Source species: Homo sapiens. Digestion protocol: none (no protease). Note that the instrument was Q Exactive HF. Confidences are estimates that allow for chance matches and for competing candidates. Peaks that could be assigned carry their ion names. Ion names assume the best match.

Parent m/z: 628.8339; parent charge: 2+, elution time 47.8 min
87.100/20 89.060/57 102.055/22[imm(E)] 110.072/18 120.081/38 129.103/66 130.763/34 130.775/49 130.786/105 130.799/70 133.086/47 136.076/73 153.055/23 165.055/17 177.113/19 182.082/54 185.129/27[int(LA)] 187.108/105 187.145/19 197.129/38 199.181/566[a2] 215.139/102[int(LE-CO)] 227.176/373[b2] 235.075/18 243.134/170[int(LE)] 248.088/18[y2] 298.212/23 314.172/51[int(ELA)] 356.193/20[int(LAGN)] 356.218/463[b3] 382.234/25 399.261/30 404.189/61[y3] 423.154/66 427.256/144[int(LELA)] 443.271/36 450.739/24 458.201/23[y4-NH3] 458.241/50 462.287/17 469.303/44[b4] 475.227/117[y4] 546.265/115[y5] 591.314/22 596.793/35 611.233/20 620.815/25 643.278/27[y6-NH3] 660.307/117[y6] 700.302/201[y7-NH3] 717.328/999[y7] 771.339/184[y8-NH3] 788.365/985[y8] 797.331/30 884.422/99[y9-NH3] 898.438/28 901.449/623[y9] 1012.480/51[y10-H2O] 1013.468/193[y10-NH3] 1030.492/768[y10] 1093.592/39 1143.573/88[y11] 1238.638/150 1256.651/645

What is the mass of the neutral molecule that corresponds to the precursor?
The m/z less the proton mass (1.00728), all multiplied by 2, is 1255.653 Da.

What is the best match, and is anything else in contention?
ILELAGNAARDN
Probability: 99%

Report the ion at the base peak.
The signal at m/z 717.328 is annotated y7: the last 7 residues (GNAARDN), charge 1+.

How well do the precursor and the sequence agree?
The calculated value is m/z 628.8333, and the resulting error is +0.9 ppm.